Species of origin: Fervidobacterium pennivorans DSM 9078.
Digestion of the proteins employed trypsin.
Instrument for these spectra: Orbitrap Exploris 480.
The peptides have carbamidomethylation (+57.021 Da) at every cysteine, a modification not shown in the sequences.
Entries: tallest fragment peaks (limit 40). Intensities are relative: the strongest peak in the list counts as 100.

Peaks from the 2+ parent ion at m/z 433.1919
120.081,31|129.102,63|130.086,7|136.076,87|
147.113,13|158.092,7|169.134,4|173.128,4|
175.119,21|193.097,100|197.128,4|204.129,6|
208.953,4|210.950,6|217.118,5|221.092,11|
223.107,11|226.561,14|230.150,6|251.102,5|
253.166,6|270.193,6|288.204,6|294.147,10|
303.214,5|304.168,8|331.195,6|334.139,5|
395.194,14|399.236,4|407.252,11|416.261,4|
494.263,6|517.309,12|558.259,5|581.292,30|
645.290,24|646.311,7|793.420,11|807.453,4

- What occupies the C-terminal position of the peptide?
  K, lysine.

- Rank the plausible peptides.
  GYSYTM[Oxidation]K (confident)

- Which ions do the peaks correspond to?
  a2 (193.097); imm. Y (136.076); y1-18 (129.102); y5-64 (581.292); y5 (645.290); y3 (395.194); y1 (147.113); b2 (221.092); int YS-28 (223.107); y2 (294.147); y1-17 (130.086); y3-64 (331.195); y4-64 (494.263); y2-64 (230.150); y4 (558.259); int YS (251.102)